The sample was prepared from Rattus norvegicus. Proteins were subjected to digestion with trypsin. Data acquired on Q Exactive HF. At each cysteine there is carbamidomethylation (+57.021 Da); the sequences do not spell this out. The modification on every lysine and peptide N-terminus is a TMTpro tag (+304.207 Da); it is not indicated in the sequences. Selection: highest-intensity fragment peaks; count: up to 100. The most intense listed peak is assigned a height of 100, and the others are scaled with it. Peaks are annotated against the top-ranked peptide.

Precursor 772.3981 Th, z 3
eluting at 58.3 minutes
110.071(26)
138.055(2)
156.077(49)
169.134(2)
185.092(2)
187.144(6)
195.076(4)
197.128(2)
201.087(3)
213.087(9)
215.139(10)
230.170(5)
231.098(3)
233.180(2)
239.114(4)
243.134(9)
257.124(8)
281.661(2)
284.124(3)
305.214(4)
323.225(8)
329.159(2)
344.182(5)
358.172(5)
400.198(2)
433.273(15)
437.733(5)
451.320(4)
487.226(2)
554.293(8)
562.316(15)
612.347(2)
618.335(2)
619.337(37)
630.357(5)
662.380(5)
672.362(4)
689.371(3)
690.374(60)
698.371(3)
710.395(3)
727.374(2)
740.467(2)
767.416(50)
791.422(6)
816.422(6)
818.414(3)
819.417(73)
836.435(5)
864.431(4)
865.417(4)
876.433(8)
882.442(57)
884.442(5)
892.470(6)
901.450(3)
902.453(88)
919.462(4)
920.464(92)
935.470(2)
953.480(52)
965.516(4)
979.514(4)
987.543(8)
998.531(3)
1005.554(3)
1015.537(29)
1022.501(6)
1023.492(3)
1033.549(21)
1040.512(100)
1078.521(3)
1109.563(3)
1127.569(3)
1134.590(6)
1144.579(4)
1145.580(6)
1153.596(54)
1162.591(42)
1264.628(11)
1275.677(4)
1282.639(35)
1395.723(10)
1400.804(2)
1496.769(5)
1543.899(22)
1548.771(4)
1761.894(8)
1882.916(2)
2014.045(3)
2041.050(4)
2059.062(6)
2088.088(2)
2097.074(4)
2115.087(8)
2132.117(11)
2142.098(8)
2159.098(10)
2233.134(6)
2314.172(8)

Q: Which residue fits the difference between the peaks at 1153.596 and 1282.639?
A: Peak-to-peak difference 129.043; matches glutamate (E), residue mass 129.043.

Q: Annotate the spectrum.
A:
| m/z | ion |
|---|---|
| 156.08 | y1 |
| 257.12 | y2 |
| 358.17 | y3 |
| 554.29 | y5 |
| 710.40 | y6 |
| 767.42 | y7 |
| 882.44 | y8 |
| 953.48 | y9 |
| 1040.51 | y10 |
| 1153.60 | y11 |
| 1282.64 | y12 |
| 1395.72 | y13 |
| 698.37 | y13^2+ |
| 1496.77 | y14 |
| 1882.92 | y18 |
| 433.27 | b1 |
| 562.32 | b2 |
| 619.34 | b3 |
| 690.37 | b4 |
| 819.42 | b5 |
| 920.46 | b6 |
| 1033.55 | b7 |
| 1162.59 | b8 |
| 1275.68 | b9 |
| 1548.77 | b12 |
| 1761.89 | b14 |
| 979.51 | b16^2+ |
| 2059.06 | b17 |
| 239.11 | y2-H2O |
| 864.43 | y8-H2O |
| 865.42 | y8-NH3 |
| 935.47 | y9-H2O |
| 1022.50 | y10-H2O |
| 1023.49 | y10-NH3 |
| 1264.63 | y12-H2O |
| 672.36 | b4-H2O |
| 902.45 | b6-H2O |
| 1015.54 | b7-H2O |
| 1144.58 | b8-H2O |
| 2041.05 | b17-H2O |
| 2142.10 | b18-H2O |
| 662.38 | a4 |
| 791.42 | a5 |
| 892.47 | a6 |
| 1005.55 | a7 |
| 1134.59 | a8 |
| 169.13 | int. PV-CO |
| 187.14 | int. TL-CO |
| 197.13 | int. PV |
| 201.09 | int. AE |
| 213.09 | int. ET-H2O |
| 215.14 | int. TL |
| 231.10 | int. ET |
| 243.13 | int. LE |
| 329.16 | int. DGR |
| 344.18 | int. ETL |
| 110.07 | H immonium |
| 305.21 | whole tag |

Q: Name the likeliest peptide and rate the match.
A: QEGAETLELSADGRPVTTH
Estimated confidence: 99%

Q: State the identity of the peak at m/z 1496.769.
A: The peak at m/z 1496.769 belongs to y14, i.e. the last 14 residues (TLELSADGRPVTTH), charge 1+.

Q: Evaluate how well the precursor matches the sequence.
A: The calculated m/z is 772.3981, so the error is 0.0 ppm.

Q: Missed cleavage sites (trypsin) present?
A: Missed cleavages: none.